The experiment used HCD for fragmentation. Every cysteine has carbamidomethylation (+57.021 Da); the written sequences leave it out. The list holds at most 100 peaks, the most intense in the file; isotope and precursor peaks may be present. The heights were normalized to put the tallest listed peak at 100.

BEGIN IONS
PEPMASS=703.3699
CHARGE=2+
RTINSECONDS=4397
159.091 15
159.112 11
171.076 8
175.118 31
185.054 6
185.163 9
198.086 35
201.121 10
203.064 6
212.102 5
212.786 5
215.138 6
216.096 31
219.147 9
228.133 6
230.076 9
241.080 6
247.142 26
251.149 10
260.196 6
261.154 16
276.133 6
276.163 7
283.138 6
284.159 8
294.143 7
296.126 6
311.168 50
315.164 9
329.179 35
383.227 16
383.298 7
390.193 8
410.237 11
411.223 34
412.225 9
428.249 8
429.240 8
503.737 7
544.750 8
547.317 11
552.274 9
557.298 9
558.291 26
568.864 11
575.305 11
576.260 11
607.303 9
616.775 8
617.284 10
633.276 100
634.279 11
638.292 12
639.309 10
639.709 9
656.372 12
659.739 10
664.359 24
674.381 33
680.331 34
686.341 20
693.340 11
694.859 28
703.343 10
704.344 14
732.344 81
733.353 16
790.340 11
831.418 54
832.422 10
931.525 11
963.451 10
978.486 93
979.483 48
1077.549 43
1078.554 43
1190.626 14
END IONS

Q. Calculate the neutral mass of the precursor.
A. Result 1404.725 Da; calc: (m/z − 1.00728) × 2.

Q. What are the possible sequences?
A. QSIVFVVGGEENK
Conf.: very high

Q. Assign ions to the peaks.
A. 198.09 -> b2-H2O, 201.12 -> internal SI, 216.10 -> b2, 219.15 -> internal VF-CO, 247.14 -> internal VF, 261.15 -> y2, 311.17 -> b3-H2O, 329.18 -> b3, 390.19 -> y3, 410.24 -> b4-H2O, 411.22 -> b4-NH3, 412.23 -> b4-NH3 iso1, 428.25 -> b4, 547.32 -> a5, 557.30 -> b5-H2O, 558.29 -> b5-NH3, 575.31 -> b5, 576.26 -> y5, 633.28 -> y6, 634.28 -> y6 iso1, 656.37 -> b6-H2O, 674.38 -> b6, 694.86 -> precursor-NH3^2+, 732.34 -> y7, 733.35 -> y7 iso1, 831.42 -> y8, 832.42 -> y8 iso1, 978.49 -> y9, 979.48 -> y9 iso1, 1077.55 -> y10, 1078.55 -> y10 iso1, 1190.63 -> y11

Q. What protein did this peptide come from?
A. Pentraxin-related protein PTX3 (PTX3, P26022), residues 243 to 255.

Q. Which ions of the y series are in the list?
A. y2, y3, y5, y6, y7, y8, y9, y10 and y11.

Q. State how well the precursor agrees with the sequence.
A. Compared with the calculated m/z (703.3697), the error amounts to +0.3 ppm.